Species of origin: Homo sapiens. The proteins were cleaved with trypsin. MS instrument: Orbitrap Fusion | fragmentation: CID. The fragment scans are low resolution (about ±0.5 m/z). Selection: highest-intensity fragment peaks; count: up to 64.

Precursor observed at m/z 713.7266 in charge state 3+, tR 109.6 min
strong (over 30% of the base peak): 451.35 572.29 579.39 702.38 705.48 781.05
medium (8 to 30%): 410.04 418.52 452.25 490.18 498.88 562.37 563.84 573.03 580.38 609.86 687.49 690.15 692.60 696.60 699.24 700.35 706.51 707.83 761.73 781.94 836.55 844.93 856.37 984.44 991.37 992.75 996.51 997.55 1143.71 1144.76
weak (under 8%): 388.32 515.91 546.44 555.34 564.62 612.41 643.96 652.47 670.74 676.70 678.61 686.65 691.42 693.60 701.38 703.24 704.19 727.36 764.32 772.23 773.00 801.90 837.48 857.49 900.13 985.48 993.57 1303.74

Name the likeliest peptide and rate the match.
(tmtpro)-ISSIPNNLC(cam)QEQK(tmtpro), probability 99%

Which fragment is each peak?
451.35: y1, 579.39: y2, 836.55: y4, 996.51: y5, 498.88: y5++, 555.34: y6++, 612.41: y7++, 705.48: b4, 515.91: b7++, 1143.71: b8, 572.29: b8++, 1303.74: b9, 652.47: b9++, 781.05: b11++, 844.93: b12++, 562.37: y2-NH3, 691.42: y3-NH3, 546.44: y6-H2O++, 687.49: b4-H2O, 452.25: y1 isotope, 580.38: y2 isotope, 706.51: b4 isotope, 837.48: y4 isotope, 997.55: y5 isotope, 1144.76: b8 isotope

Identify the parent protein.
Leucine-rich repeat-containing G-protein coupled receptor 4 (LGR4, Q9BXB1), residues 331 to 343.

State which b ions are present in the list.
b4, b7, b8, b9, b11 and b12.

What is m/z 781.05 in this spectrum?
For m/z 781.05, the assignment is b11++: the first 11 residues (ISSIPNNLCQE), charge 2+.

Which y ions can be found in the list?
y1, y2, y4, y5, y6 and y7.